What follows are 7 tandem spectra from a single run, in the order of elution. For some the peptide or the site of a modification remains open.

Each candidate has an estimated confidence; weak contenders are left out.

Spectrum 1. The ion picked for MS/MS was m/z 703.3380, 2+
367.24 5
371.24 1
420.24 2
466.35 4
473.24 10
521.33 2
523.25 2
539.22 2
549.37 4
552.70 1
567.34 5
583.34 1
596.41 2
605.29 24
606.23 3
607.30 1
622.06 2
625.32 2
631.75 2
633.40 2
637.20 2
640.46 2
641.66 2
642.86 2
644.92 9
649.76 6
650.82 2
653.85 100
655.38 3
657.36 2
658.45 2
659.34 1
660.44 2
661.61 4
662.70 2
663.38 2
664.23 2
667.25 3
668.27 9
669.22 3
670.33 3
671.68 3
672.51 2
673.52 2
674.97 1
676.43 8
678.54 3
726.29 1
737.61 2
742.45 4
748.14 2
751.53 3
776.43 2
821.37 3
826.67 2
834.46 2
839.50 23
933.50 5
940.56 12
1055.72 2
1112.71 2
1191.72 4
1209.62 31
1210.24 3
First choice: VPPGDTPPGN[Deamidated]GSGPR - very high
Mods: deamidation on N10 | Formula: C59H92N18O22 | Bond coverage: 6 of 14
Assignments: {"y14(2+)": 653.85, "y13": 1209.62, "y13(2+)": 605.29, "y9": 839.50, "y10": 940.56, "y5": 473.24, "y14-H2O(2+)": 644.92, "b6": 567.34, "b10": 933.50, "y8": 742.45, "b6-H2O": 549.37, "y13-H2O": 1191.72, "b5": 466.35, "y9-H2O": 821.37}

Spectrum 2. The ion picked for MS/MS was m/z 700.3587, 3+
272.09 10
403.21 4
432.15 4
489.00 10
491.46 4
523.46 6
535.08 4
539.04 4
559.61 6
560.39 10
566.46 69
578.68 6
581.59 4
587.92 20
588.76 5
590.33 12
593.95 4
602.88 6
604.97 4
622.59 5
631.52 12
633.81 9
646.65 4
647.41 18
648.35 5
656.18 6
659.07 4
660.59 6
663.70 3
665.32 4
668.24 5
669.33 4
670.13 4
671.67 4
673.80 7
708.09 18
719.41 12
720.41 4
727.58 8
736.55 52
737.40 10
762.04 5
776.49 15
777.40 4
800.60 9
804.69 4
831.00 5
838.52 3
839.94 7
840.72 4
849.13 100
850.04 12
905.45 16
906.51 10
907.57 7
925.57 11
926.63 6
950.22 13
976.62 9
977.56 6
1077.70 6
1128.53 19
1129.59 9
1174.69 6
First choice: SLSDPKPLSPTAEESAK[Carbamidomethyl]ER - very low / SLSDPKPLSPTAEESAKE[Carbamidomethyl]R - very low / SLSDPKPLSPTAEE[Carbamidomethyl]SAKER - very low / SLSDPKPLSPTAE[Carbamidomethyl]ESAKER - very low
Assignments, taking the likeliest candidate: {"y15(2+)": 849.13, "y15(3+)": 566.46, "y13(2+)": 736.55, "y10(2+)": 587.92, "y5": 647.41, "y7": 905.45, "y6": 776.49, "y17(2+)": 950.22, "y11(2+)": 631.52, "b9": 925.57, "y4": 560.39, "y8(2+)": 489.00, "y8": 976.62, "y14(2+)": 800.60, "y17(3+)": 633.81, "y9": 1077.70, "y8 13C": 977.56, "b9 13C": 926.63, "y10": 1174.69, "y5 13C": 648.35, "y6 13C": 777.40, "b4": 403.21, "b8": 838.52}

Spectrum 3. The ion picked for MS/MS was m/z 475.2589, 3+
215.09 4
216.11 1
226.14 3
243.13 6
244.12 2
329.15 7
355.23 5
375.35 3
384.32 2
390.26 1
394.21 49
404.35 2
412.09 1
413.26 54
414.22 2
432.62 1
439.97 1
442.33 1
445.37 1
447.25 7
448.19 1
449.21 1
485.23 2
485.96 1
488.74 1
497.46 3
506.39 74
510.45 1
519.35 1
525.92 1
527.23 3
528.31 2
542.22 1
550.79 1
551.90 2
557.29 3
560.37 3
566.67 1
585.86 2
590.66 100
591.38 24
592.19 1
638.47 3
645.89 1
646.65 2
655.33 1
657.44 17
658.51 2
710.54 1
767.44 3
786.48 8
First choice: [Formyl]-RLDPKEPLGSQR - moderate
Assignments: {"y9(2+)": 506.39, "b3": 413.26, "y6": 657.44, "y7": 786.48, "y4": 447.25, "y6(2+)": 329.15, "b5": 638.47, "y9-H2O(2+)": 497.46, "b6": 767.44, "b6-H2O(2+)": 375.35, "y5": 560.37, "b6(2+)": 384.32, "b3 13C": 414.22, "y6 13C": 658.51, "y4 13C": 448.19}

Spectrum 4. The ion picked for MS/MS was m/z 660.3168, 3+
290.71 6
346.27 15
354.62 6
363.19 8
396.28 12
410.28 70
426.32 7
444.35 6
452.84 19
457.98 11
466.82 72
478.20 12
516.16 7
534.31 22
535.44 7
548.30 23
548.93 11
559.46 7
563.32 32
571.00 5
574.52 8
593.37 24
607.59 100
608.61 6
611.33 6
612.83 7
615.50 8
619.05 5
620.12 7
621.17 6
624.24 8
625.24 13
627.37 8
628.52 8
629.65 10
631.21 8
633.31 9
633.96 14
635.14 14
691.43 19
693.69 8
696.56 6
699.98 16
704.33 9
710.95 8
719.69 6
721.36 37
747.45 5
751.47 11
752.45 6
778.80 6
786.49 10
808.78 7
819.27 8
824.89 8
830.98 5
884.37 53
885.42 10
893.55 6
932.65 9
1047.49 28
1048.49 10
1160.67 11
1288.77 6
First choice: [Formyl]-RLQHQQLYYQDDSTR - moderate
Assignments: {"b7(2+)": 466.82, "b6(2+)": 410.28, "y7": 884.37, "y6": 721.36, "b4": 563.32, "y8": 1047.49, "y5": 593.37, "b8(2+)": 548.30, "b5": 691.43, "y11-H2O(2+)": 699.98, "b5(2+) or y3-NH3": 346.27, "y4": 478.20, "b7-H2O(2+)": 457.98, "y9": 1160.67, "b11(2+)": 751.47, "y8 13C": 1048.49, "y7 13C": 885.42, "y6-NH3": 704.33, "b7": 932.65, "y3": 363.19, "b3": 426.32, "y10": 1288.77}

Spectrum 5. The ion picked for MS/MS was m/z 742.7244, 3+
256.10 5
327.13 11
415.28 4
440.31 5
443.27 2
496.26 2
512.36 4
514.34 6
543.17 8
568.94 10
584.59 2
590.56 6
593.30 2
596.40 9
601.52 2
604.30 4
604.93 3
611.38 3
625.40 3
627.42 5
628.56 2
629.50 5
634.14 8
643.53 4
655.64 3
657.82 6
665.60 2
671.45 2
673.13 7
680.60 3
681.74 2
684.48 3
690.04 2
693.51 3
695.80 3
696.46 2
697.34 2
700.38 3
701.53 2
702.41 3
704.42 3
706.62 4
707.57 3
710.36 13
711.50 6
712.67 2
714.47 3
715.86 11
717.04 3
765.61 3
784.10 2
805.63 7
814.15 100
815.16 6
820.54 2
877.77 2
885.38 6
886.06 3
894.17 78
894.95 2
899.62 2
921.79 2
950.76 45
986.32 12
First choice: [Formyl]-NLALC[Carbamidomethyl]PANHAPLREQGAIPR - high
Mods: formylation on the N-terminus and carbamidomethylation on C5 | Formula: C95H156N32O28S | Bond coverage: 6 of 19
Assignments: {"y15(2+)": 814.15, "y16(2+)": 894.17, "y17(2+)": 950.76, "y18(2+)": 986.32, "b3": 327.13, "y10(2+)": 568.94, "y16(3+)": 596.40, "y15(3+)": 543.17, "b2": 256.10, "b4": 440.31, "y11(2+)": 604.30}

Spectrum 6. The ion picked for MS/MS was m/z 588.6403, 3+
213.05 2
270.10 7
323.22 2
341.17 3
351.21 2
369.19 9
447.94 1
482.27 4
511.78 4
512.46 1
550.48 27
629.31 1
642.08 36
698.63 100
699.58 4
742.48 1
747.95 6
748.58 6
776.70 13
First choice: [Formyl]-SPGVLFLQFGEETRR - high
Mods: formylation on the N-terminus | Formula: C79H122N22O24 | Bond coverage: 7 of 14
Assignments: {"y11(2+)": 698.63, "y10(2+)": 642.08, "y14(3+)": 550.48, "y13(2+)": 776.70, "b4": 369.19, "b3": 270.10, "y12(2+)": 747.95, "b5": 482.27, "y8(2+)": 511.78, "a4": 341.17, "b2": 213.05, "b7": 742.48, "b6": 629.31}

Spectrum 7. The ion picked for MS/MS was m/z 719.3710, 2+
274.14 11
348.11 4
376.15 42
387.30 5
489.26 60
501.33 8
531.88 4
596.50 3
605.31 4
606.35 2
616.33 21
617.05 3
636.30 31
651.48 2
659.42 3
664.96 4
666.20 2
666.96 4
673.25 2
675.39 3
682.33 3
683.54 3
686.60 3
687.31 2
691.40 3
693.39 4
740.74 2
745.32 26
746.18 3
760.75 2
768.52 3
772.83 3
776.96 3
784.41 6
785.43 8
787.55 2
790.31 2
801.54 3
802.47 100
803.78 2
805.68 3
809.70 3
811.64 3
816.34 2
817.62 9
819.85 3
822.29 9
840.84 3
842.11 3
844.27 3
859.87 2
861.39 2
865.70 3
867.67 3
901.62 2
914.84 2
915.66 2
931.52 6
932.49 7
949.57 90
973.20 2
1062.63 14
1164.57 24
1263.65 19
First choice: [Formyl]-SLFIFGEDNIVR - high
Mods: formylation on the N-terminus | Formula: C66H100N16O20 | Bond coverage: 10 of 11
Assignments: {"y7": 802.47, "y8": 949.57, "b4": 489.26, "b3": 376.15, "b5": 636.30, "y6": 745.32, "b10": 1164.57, "y5": 616.33, "b11": 1263.65, "y9": 1062.63, "y2": 274.14, "b7": 822.29, "y4": 501.33, "y7-NH3": 785.43, "y8-NH3": 932.49, "y8-H2O": 931.52, "y7-H2O": 784.41, "y3": 387.30, "y10(2+)": 605.31, "a3": 348.11, "y9(2+)": 531.88, "b6": 693.39, "b6-H2O": 675.39, "y6 13C": 746.18}

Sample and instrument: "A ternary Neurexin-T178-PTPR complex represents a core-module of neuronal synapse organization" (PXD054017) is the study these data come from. Species in the dataset: Mus musculus and Rattus norvegicus. Brain or neuron membrane fractions solubilized in CL-91, affinity-purified, run briefly on SDS-PAGE, lanes cut in two sections, in-gel trypsin digest; nanoLC C18, acetic acid/acetonitrile gradient, Orbitrap Elite (CID top10) or Q Exactive HF-X (HCD top25), positive mode. Proteins were proteolysed with trypsin. Fragment masses are of low resolution, good to about 0.5 m/z.